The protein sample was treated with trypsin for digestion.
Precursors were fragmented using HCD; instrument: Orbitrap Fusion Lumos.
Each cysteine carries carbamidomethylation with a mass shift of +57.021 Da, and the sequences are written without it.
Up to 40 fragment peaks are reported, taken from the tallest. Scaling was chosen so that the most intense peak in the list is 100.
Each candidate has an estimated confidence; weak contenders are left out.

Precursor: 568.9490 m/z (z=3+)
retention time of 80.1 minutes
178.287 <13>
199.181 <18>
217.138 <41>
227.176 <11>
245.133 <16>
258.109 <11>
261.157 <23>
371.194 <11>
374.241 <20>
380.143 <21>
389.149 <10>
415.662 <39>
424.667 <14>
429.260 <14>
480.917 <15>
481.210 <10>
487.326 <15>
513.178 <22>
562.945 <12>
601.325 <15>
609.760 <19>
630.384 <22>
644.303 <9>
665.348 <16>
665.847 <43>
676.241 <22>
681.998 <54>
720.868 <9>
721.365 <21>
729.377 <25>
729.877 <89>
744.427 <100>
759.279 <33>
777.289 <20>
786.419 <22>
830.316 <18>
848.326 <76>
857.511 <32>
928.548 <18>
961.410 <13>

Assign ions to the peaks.
261.157 y2 +NK
374.241 y3 +I
487.326 y4 +L
630.384 y5 +E[+14.0157]
744.427 y6 +N
857.511 y7 +I
429.260 y7++
928.548 y8 +A
513.178 b4
676.241 b5 +Y
777.289 b6 +T
389.149 b6++
848.326 b7 +A
424.667 b7++
961.410 b8 +I
481.210 b8++
609.760 b10++ +NE[+14.0157]
759.279 b6-H2O
380.143 b6-H2O++
830.316 b7-H2O
415.662 b7-H2O++
562.945 precursor-H2O+++
199.181 int(LI-CO)
227.176 int(LI)
258.109 int(NE[+14.0157])
371.194 int(INE[+14.0157])

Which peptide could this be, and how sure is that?
  HEDMYTAINE[+14.0157]LINK [very likely]

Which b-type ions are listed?
b4, b5, b6, b7, b8 and b10.

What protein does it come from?
Ribosome-associated factor Y (yfiA, P0AD51), residues 67 to 80.

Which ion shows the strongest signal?
The m/z 744.427 peak is y6, meaning the last 6 residues (NELINK), charge 1+.

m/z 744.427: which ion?
m/z 744.427 is assigned as y6, that is, the last 6 residues (NELINK), charge 1+.